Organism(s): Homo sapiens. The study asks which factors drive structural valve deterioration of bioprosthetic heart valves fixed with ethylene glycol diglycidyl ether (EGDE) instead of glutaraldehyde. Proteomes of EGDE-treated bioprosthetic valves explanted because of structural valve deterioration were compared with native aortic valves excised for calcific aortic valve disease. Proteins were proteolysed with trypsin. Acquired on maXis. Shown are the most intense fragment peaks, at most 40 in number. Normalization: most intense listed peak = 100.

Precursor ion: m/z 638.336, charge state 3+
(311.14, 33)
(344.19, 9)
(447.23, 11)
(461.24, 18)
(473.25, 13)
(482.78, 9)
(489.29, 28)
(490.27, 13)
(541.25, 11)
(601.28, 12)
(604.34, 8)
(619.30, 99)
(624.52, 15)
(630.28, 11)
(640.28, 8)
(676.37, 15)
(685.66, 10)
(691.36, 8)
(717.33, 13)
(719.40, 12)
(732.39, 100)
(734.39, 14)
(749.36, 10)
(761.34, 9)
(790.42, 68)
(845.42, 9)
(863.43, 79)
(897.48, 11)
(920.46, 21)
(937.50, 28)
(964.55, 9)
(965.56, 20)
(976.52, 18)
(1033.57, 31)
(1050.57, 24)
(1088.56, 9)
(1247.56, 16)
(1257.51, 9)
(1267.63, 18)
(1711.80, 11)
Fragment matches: 344.19 [y3-H2O+] | 447.23 [b3+] | 490.27 [y4+] | 601.28 [y5-H2O+] | 619.30 [y5+] | 676.37 [y11-H2O++] | 691.36 [b5+] | 732.39 [y6+] | 790.42 [b6+] | 845.42 [y7-H2O+] | 863.43 [y7+] | 920.46 [b7-NH3+] | 937.50 [b7+] | 976.52 [y8+] | 1033.57 [b8-NH3+] | 1050.57 [b8+]
Suggested sequence: (cam)-FNKPFVFLMIEQNTK (possible); FNK(cam)PFVFLMIEQNTK (unlikely)